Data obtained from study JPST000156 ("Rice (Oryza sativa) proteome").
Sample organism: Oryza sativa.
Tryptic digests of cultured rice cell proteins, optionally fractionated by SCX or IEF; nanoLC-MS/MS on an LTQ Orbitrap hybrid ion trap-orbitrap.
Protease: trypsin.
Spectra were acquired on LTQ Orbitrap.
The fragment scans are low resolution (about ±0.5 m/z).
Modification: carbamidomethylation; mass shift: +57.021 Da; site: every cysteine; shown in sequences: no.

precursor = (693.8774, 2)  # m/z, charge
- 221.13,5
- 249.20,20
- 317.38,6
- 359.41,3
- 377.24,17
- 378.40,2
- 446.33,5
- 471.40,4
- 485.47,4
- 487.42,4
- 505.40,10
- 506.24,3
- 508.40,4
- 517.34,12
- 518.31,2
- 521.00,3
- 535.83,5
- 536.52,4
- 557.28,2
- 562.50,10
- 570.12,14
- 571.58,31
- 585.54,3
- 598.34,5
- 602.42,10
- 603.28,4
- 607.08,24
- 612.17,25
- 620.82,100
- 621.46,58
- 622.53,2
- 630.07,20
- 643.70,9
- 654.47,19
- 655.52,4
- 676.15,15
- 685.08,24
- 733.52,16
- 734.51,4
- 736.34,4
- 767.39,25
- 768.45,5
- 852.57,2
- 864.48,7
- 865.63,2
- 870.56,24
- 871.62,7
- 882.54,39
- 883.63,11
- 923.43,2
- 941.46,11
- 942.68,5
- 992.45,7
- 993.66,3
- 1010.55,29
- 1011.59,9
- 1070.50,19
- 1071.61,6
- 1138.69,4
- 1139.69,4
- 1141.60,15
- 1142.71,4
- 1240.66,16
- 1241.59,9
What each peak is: [(221.13, "a2"), (249.20, "b2"), (317.38, "y3"), (359.41, "b3-18"), (377.24, "b3"), (378.40, "b3 13C"), (446.33, "y4"), (487.42, "b4-18"), (505.40, "b4"), (506.24, "b4 13C"), (517.34, "y5"), (518.31, "y5 13C"), (570.12, "y10^2"), (571.58, "b10^2"), (602.42, "b5-18"), (620.82, "b11^2"), (654.47, "y6"), (655.52, "y6 13C"), (685.08, "precursor-18^2"), (733.52, "b6"), (734.51, "b6 13C"), (767.39, "y7"), (768.45, "y7 13C"), (852.57, "b7-18"), (864.48, "y8-18"), (865.63, "y8-18 13C"), (870.56, "b7"), (871.62, "b7 13C"), (882.54, "y8"), (883.63, "y8 13C"), (923.43, "b8-18"), (941.46, "b8"), (992.45, "y9-18"), (1010.55, "y9"), (1011.59, "y9 13C"), (1070.50, "b9"), (1071.61, "b9 13C"), (1138.69, "y10"), (1139.69, "y10 13C"), (1141.60, "b10"), (1142.71, "b10 13C"), (1240.66, "b11"), (1241.59, "b11 13C")]
Best candidate: [Gln->pyro-Glu]-QHKKDIHAEAVK 99%
Modifications: cyclisation to pyroglutamate on the N-terminus
Calculated monoisotopic mass: 1385.7415 Da
Precursor mass error: -0.9 ppm
Explained intensity: 73%
Cleavages seen: 10 of 11
Residues whose order the peaks leave open: Q1-H2